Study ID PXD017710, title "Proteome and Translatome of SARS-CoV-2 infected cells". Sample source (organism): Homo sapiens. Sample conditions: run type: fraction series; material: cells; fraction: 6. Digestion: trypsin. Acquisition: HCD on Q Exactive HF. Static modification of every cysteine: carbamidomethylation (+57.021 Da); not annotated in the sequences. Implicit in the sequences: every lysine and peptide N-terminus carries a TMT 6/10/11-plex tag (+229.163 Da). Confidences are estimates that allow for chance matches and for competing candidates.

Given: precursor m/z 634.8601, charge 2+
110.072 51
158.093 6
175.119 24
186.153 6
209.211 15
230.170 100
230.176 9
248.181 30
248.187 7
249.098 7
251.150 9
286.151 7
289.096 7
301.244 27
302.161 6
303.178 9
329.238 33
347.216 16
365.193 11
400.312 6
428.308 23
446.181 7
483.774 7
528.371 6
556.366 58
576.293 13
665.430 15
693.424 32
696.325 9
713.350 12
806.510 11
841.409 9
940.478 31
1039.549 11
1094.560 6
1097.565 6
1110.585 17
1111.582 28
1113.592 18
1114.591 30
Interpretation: VVQHLCQR, 99%
PTMs: only the fixed ones; Chemical formula: C51[13C]4H94N17[15N]O14S; Error: +2.7 ppm; Backbone bonds with an ion: 7 of 7; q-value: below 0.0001; Source protein: Protein THEM6 (THEM6, Q8WUY1); Species: Homo sapiens
Explained peaks: 110.072 immonium H, 158.093 y1-NH3+, 175.119 y1+, 230.170 intact tag, 251.150 internal HL, 286.151 y2-NH3+, 289.096 internal CQ, 301.244 a1+, 303.178 y2+, 329.238 b1+, 347.216 b4++, 365.193 internal VQH, 400.312 a2+, 428.308 b2+, 446.181 y3-NH3+, 483.774 b6++, 528.371 a3+, 556.366 b3+, 576.293 y4+, 665.430 a4+, 693.424 b4+, 696.325 y5-NH3+, 713.350 y5+, 806.510 b5+, 841.409 y6+, 940.478 y7+